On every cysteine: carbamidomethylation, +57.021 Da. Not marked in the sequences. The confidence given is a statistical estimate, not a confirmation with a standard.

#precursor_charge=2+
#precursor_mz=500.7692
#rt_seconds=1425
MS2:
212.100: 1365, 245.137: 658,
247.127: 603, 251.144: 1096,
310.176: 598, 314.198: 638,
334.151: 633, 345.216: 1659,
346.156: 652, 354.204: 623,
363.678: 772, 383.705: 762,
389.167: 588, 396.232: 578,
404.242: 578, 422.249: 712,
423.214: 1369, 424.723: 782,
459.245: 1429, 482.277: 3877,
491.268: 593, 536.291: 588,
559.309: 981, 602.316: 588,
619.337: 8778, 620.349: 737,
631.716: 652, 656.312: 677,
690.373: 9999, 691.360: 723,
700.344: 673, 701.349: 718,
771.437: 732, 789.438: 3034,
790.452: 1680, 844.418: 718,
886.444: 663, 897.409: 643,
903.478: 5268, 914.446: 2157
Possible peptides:
1. PNVAHHLGR: very strong
Modifications: none | Monoisotopic mass: 999.5362 Da | Precursor mass error: -12.4 ppm | Intensity explained: 61% | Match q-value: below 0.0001 | Measured neutral mass: 999.524 Da | Peptide ends: one end was not made by the enzyme | Residues the ladder does not order: L7-R9
Annotation:
690.373	y6
619.337	y5
903.478	y8
482.277	y4
789.438	y7
345.216	y3
212.100	b2
656.312	b6
886.444	y8-NH3
346.156	internal AHH
310.176	y5²⁺
602.316	y5-NH3

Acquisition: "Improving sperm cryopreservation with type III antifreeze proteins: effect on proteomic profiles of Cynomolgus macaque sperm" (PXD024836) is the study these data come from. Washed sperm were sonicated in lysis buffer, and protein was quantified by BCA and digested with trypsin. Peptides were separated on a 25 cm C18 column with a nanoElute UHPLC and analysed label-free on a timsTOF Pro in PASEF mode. Conditions of this sample: organism: Macaca fascicularis; material: sperm. Enzymatic digestion was performed using trypsin. Instrument used: timsTOF Pro.